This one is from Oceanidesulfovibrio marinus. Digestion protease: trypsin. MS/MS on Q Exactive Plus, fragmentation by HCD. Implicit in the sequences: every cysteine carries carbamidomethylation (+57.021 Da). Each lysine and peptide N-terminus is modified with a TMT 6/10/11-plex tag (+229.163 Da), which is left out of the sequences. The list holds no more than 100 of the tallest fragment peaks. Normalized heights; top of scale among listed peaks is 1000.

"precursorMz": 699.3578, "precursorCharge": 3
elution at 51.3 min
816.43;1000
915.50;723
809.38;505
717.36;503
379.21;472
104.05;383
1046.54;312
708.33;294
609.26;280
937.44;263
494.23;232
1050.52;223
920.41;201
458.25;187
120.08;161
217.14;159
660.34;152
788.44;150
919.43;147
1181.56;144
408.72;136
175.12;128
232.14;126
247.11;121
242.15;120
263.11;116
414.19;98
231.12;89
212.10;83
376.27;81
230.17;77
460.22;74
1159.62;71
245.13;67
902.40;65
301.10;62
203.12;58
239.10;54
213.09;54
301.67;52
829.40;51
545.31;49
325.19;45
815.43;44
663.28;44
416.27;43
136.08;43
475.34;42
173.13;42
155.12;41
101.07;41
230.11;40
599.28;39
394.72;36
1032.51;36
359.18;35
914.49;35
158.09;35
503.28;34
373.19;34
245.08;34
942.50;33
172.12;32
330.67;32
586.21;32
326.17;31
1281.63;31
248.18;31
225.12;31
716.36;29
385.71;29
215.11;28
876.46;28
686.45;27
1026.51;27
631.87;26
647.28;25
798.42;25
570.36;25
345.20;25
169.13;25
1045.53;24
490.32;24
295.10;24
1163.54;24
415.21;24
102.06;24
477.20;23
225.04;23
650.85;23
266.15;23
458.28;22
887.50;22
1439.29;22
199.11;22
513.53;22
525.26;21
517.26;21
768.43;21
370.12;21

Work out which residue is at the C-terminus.
Arginine (R).

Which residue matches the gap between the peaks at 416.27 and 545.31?
The gap amounts to 129.04; the matching residue is glutamate (E) at residue mass 129.04.

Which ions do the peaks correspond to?
175.12  y1+ +R
232.14  y2+ +G
379.21  y3+ +F
494.23  y4+ +D
609.26  y5+ +D
708.33  y6+ +V
809.38  y7+ +T
937.44  y8+ +Q
1050.52  y9+ +L
1181.56  y10+ +M
416.27  b2+ +SV
545.31  b3+ +E
660.34  b4+ +D
717.36  b5+ +G
816.43  b6+ +V
915.50  b7+ +V
1046.54  b8+ +M
1159.62  b9+ +L
158.09  y1-NH3+
215.11  y2-NH3+
477.20  y4-NH3+
919.43  y8-H2O+
920.41  y8-NH3+
460.22  y8-H2O++
1032.51  y9-H2O+
517.26  y9-NH3++
1163.54  y10-H2O+
798.42  b6-H2O+
788.44  a6+
887.50  a7+
203.12  internal VM-CO
212.10  internal QT-H2O
217.14  internal ML-CO
230.11  internal QT
231.12  internal VM
242.15  internal LQ
245.08  internal ED
245.13  internal ML
373.19  internal MLQ
101.07  immonium Q
102.06  immonium E
104.05  immonium M
120.08  immonium F
230.17  cleaved tag

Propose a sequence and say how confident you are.
SVEDGVVMLQTVDDFGR
Confidence: 0.99

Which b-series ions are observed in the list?
b2, b3, b4, b5, b6, b7, b8 and b9.

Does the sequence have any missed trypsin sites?
Missed sites: 0.